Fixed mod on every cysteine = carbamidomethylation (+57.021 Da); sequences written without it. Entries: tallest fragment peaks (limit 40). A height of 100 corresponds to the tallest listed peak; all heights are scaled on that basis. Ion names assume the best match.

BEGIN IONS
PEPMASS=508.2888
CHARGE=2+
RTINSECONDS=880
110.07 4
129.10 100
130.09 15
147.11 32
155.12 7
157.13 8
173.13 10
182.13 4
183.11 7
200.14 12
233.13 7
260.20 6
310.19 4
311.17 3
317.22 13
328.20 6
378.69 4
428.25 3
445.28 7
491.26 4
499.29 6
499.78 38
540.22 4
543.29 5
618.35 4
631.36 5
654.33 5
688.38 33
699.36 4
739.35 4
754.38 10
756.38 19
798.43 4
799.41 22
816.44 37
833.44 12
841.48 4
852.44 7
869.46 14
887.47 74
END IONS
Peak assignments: 147.11 = y1 +K, 260.20 = y2 +L, 317.22 = y3 +G, 445.28 = y4 +Q, 631.36 = y5 +W, 688.38 = y6 +G, 816.44 = y7 +Q, 887.47 = y8 +A, 200.14 = b2 +KA, 328.20 = b3 +Q, 699.36 = b6 +GWQ, 756.38 = b7 +G, 378.69 = b7 2+, 869.46 = b8 +L, 129.10 = y1-H2O, 130.09 = y1-NH3, 428.25 = y4-NH3, 799.41 = y7-NH3, 182.13 = b2-H2O, 183.11 = b2-NH3, 310.19 = b3-H2O, 311.17 = b3-NH3, 739.35 = b7-NH3, 852.44 = b8-NH3, 499.29 = precursor-H2O 2+, 499.78 = precursor-NH3 2+
What it could be: {"KAQGWQGLK": 0.99}
Mods: none | Molecular formula: C46H74N14O12 | Error: +2.0 ppm | Share of listed intensity explained: 84% | Bonds covered: 8 of 8 | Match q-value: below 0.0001 | Organism: Mus musculus

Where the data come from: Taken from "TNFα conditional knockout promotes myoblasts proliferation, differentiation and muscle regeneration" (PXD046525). Source species: Mus musculus. Sample conditions: material: primary myoblasts; genotype: floxed control (Tnf flox); time: 2 days differentiation; extract: cytoplasmic protein fraction. Digestion protease: trypsin. The instrument was Orbitrap Exploris 480, and the fragmentation method was HCD.